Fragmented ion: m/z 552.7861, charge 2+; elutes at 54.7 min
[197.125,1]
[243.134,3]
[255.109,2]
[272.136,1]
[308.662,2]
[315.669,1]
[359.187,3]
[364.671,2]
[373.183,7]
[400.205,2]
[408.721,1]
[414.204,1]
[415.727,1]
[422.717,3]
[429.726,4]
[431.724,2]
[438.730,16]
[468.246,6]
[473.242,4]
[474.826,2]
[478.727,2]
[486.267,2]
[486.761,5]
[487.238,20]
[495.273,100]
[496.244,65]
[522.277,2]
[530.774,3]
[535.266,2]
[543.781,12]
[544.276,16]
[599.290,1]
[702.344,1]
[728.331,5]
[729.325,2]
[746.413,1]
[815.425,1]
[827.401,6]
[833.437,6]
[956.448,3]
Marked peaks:
833.437: y7
495.273: y8 2+ +R
272.136: b2 +DR
308.662: b5 2+ +STR
373.183: b6 2+ +E
422.717: b7 2+ +V
487.238: b8 2+ +E
243.134: y2-H2O
815.425: y7-H2O
486.267: y8-H2O 2+
486.761: y8-NH3 2+
255.109: b2-NH3
599.290: b5-NH3
728.331: b6-NH3
364.671: b6-NH3 2+
827.401: b7-NH3
414.204: b7-NH3 2+
956.448: b8-NH3
478.727: b8-NH3 2+
543.781: precursor-H2O 2+
544.276: precursor-NH3 2+
Ranked matches:
1) DRSTREVEL (0.99)
Chemical formula: C44H77N15O18 | Theoretical neutral mass: 1103.5571 Da | Precursor error: +0.5 ppm | Explained intensity: 63% | Bond coverage: 6 of 8 | From protein: Protein chibby homolog 1 (CBY1, Q9Y3M2) | Residues: 28-36 | Taxon: Homo sapiens

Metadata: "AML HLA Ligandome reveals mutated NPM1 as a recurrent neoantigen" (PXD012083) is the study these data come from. The biological material was derived from Homo sapiens. Note that the peptides were measured with no protease digestion. Fragmentation by CID.